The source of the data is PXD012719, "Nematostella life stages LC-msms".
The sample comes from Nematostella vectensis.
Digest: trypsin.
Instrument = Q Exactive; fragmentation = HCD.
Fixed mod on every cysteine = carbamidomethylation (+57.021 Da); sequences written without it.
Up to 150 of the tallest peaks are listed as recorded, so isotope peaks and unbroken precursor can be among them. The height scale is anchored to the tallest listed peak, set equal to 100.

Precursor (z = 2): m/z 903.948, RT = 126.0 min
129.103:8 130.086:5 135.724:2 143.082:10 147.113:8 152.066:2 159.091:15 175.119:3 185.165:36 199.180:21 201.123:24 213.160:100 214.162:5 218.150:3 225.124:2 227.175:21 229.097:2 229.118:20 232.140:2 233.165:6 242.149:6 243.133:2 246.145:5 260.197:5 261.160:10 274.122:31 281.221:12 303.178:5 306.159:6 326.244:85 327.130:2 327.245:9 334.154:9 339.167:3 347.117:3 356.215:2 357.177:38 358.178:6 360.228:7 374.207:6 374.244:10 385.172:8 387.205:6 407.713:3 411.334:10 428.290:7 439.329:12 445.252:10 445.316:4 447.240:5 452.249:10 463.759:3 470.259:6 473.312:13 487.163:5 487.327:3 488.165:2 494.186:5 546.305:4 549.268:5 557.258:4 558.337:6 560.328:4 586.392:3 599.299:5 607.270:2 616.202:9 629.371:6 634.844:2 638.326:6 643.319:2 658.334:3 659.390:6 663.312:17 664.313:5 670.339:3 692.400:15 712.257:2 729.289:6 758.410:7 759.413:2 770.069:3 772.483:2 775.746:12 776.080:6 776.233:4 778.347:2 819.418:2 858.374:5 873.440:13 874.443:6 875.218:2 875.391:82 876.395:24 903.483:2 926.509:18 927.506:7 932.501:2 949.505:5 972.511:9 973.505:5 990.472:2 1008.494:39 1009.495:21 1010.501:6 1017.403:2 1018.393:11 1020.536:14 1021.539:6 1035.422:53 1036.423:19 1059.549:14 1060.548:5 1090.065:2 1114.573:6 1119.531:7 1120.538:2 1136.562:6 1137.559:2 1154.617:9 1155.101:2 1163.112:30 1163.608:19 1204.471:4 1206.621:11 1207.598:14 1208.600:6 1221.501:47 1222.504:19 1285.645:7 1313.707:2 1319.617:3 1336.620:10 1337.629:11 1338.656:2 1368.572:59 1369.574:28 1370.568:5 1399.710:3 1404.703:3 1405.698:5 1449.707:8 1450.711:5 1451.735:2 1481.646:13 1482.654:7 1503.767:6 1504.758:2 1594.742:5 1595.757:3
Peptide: LVLIFWCPDNCEIK
Posterior probability: 99%
Mods: only the fixed ones
Elemental formula: C83H127N19O22S2
Monoisotopic mass: 1805.8844 Da
Matched intensity: 54%
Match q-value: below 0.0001
Neutral mass: 1805.881 Da
Order not shown by the fragments: L1-V2, C11-E12
Assigned peaks:
b2+	213.160
b3+	326.244
y7+	875.391
y10+	1368.572
y8+	1035.422
y9+	1221.501
a2+	185.165
y10+ iso1	1369.574
y7+ iso1	876.395
internal-LI	227.175
internal-LI-CO	199.180
y8+ iso1	1036.423
y9+ iso1	1222.504
y5+	663.312
immonium W	159.091
internal-VLIF	473.312
y11+	1481.646
b4+	439.329
y8-NH3+	1018.393
a4+	411.334
internal-LIF	374.244
internal-IF	261.160
internal-FW	334.154
b3+ iso1	327.245
internal-PDNCE	616.202
y1-H2O+	129.103
y1+	147.113
y11+ iso1	1482.654
internal-PDNCEI	729.289
internal-FW-CO	306.159
internal-IF-CO	233.165
internal-IFW	447.240
y12+	1594.742
y2+	260.197
internal-FWC	494.186
y1-NH3+	130.086
y4+	549.268
internal-CPDN	487.163
b2+ iso1	214.162
y5+ iso1	664.313
y10+ iso2	1370.568
y9-NH3+	1204.471
internal-WC	347.117
b5+	586.392
y12+ iso1	1595.757
y6+	778.347
internal-PDN	327.130
internal-CPDN iso1	488.165
internal-EI	243.133
b7+	932.501
internal-IFWC	607.270
y8-H2O+	1017.403
internal-EI-H2O	225.124